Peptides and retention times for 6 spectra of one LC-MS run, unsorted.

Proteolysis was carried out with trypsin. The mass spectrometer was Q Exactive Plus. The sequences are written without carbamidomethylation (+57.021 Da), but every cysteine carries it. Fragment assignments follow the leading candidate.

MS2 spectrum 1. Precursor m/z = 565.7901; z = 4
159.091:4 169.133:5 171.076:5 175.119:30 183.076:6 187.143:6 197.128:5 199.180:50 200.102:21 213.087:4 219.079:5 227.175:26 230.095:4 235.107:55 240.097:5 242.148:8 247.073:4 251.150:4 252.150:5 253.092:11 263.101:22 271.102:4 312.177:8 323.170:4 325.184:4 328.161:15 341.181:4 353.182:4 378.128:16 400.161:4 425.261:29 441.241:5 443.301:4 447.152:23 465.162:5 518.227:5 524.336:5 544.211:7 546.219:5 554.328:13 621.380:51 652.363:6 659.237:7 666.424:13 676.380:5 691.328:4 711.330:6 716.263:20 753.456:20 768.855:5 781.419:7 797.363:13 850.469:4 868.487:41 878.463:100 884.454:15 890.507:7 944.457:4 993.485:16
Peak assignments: 175.12 -> y1, 312.18 -> y2, 425.26 -> y3, 524.34 -> y4, 621.38 -> y5, 781.42 -> y6, 878.46 -> y7, 993.49 -> y8, 711.33 -> y12++, 768.86 -> y13++, 797.36 -> y14++, 227.18 -> b2, 554.33 -> b5, 199.18 -> a2, 169.13 -> internal-PV-CO, 197.13 -> internal-PV, 200.10 -> internal-AQ, 213.09 -> internal-DP, 235.11 -> internal-SF, 242.15 -> internal-QL, 251.15 -> internal-IH, 253.09 -> internal-HD, 328.16 -> internal-AQQ, 400.16 -> internal-FHD, 441.24 -> internal-LAQQ
Hits:
* LLAQQLGDGSFHDPCPVIHR (99%)
RT: 92.5 min

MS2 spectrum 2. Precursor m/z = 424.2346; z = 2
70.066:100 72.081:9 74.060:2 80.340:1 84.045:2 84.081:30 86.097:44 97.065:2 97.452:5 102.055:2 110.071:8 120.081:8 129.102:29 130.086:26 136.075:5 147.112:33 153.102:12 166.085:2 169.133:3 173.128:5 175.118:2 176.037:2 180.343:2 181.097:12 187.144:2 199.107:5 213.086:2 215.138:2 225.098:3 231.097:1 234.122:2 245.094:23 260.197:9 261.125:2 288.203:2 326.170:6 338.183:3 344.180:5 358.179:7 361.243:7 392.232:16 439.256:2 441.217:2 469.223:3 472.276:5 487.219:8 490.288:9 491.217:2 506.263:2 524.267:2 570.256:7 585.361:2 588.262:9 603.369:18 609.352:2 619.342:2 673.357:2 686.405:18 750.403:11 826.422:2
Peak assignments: 147.11 -> y1, 260.20 -> y2, 361.24 -> y3, 490.29 -> y4, 603.37 -> y5, 750.40 -> y6, 245.09 -> b2, 358.18 -> b3, 487.22 -> b4, 588.26 -> b5, 129.10 -> y1-H2O, 130.09 -> y1-NH3, 472.28 -> y4-H2O, 585.36 -> y5-H2O, 686.41 -> y6-CH4SO, 181.10 -> b2-CH4SO, 524.27 -> b5-CH4SO, 570.26 -> b5-H2O, 392.23 -> precursor-CH4SO++, 187.14 -> internal-TL-CO, 213.09 -> internal-ET-H2O, 215.14 -> internal-TL, 231.10 -> internal-ET, 261.13 -> internal-M[+15.9949]L, 326.17 -> internal-LET-H2O, 344.18 -> internal-LET, 491.22 -> internal-M[+15.9949]LET, 70.07 -> immonium P, 74.06 -> immonium T, 84.05 -> immonium E-H2O, 84.08 -> immonium K-NH3, 86.10 -> immonium L/I, 102.06 -> immonium E
Hits:
* PM[+15.9949]LETLK (99%)
RT: 95.4 min

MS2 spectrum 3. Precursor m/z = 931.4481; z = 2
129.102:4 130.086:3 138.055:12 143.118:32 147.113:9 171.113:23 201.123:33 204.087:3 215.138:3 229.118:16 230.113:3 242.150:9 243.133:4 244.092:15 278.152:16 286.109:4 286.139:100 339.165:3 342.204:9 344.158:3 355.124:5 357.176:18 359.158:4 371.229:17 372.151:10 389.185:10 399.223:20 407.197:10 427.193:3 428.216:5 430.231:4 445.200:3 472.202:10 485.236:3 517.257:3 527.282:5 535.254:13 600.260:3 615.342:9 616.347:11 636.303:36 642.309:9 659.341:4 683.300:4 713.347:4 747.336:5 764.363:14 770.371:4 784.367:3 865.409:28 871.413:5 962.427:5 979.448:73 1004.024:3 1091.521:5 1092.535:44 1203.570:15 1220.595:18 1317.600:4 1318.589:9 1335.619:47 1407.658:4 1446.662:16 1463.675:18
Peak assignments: 147.11 -> y1, 278.15 -> y2, 407.20 -> y3, 535.25 -> y4, 636.30 -> y5, 764.36 -> y6, 865.41 -> y7, 979.45 -> y8, 1092.54 -> y9, 1220.60 -> y10, 1335.62 -> y11, 1463.68 -> y12, 171.11 -> b2, 286.14 -> b3, 399.22 -> b4, 527.28 -> b5, 642.31 -> b6, 770.37 -> b7, 129.10 -> y1-H2O, 130.09 -> y1-NH3, 389.19 -> y3-H2O, 747.34 -> y6-NH3, 962.43 -> y8-NH3, 1203.57 -> y10-NH3, 1317.60 -> y11-H2O, 1318.59 -> y11-NH3, 1446.66 -> y12-NH3, 143.12 -> a2, 371.23 -> a4, 201.12 -> internal-DL-CO, 229.12 -> internal-DL, 230.11 -> internal-TQ, 242.15 -> internal-LQ, 244.09 -> internal-QD, 344.16 -> internal-NTQ, 357.18 -> internal-DLQ, 359.16 -> internal-TQE, 372.15 -> internal-QDQ, 445.20 -> internal-NTQT, 472.20 -> internal-DLQD, 485.24 -> internal-LQDQ
Hits:
* AVDLQDQINTQTQEMK (99%)
RT: 85.3 min

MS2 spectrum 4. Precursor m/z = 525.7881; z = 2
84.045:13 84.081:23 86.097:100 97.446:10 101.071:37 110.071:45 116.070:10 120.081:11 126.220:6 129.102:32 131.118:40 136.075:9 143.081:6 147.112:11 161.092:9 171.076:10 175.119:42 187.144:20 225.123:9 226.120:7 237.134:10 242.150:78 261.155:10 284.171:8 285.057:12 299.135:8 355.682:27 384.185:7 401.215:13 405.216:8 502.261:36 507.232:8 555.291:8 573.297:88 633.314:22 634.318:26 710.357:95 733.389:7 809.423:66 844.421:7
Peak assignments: 175.12 -> y1, 401.22 -> y3, 502.26 -> y4, 573.30 -> y5, 710.36 -> y6, 355.68 -> y6++, 809.42 -> y7, 405.22 -> y7++, 242.15 -> b2, 384.19 -> y3-NH3, 555.29 -> y5-H2O, 225.12 -> b2-NH3, 237.13 -> internal-VH, 84.05 -> immonium E-H2O, 86.10 -> immonium L/I, 101.07 -> immonium Q, 110.07 -> immonium H
Hits:
* LQVHATPER (99%)
RT: 32.0 min

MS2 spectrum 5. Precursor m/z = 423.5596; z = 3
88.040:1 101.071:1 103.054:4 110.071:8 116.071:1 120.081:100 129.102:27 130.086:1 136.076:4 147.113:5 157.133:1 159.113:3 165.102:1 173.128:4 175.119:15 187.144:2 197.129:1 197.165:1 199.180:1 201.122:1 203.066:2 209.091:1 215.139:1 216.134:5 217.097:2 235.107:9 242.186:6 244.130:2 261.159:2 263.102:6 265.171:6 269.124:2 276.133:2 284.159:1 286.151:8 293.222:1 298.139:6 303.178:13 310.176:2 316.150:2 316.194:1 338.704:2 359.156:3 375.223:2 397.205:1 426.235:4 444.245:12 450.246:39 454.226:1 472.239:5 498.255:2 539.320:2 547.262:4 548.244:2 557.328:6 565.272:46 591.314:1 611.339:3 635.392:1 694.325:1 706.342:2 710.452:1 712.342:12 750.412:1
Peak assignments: 175.12 -> y1, 303.18 -> y2, 450.25 -> y3, 565.27 -> y4, 712.34 -> y5, 242.19 -> b2, 444.25 -> b4, 557.33 -> b5, 286.15 -> y2-NH3, 547.26 -> y4-H2O, 548.24 -> y4-NH3, 694.33 -> y5-H2O, 426.24 -> b4-H2O, 539.32 -> b5-H2O, 173.13 -> internal-SL-CO, 201.12 -> internal-SL, 203.07 -> internal-N[+0.9840]S, 216.13 -> internal-KN[+0.9840]-CO, 235.11 -> internal-FD-CO, 244.13 -> internal-KN[+0.9840], 261.16 -> internal-LF, 263.10 -> internal-FD, 276.13 -> internal-FQ, 298.14 -> internal-N[+0.9840]SL-H2O, 316.15 -> internal-N[+0.9840]SL, 88.04 -> immonium D, 101.07 -> immonium Q, 120.08 -> immonium F
Hits:
* LKN[+0.9840]SLFDFQR (95%)
RT: 100.3 min

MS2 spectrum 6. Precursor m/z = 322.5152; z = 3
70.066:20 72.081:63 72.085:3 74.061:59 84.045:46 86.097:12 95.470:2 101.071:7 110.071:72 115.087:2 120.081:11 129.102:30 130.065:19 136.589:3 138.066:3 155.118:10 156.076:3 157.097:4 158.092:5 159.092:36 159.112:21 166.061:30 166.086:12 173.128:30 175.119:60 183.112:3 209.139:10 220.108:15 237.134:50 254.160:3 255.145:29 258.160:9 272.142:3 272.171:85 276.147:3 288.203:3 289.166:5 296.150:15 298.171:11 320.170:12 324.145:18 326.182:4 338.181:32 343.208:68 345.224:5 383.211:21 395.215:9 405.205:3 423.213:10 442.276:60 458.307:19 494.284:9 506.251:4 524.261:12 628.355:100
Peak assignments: 175.12 -> y1, 272.17 -> y2, 136.59 -> y2++, 343.21 -> y3, 442.28 -> y4, 628.36 -> y5, 383.21 -> y6++, 338.18 -> b3, 524.26 -> b4, 158.09 -> y1-NH3, 254.16 -> y2-H2O, 255.15 -> y2-NH3, 326.18 -> y3-NH3, 183.11 -> b2-H2O, 320.17 -> b3-H2O, 506.25 -> b4-H2O, 74.06 -> a1, 173.13 -> a2, 209.14 -> internal-VH-CO, 237.13 -> internal-VH, 296.15 -> internal-HW-CO, 324.15 -> internal-HW, 423.21 -> internal-VHW, 70.07 -> immonium P, 72.08 -> immonium V, 110.07 -> immonium H, 159.09 -> immonium W
Hits:
* TVHWVAPR (99%)
RT: 51.2 min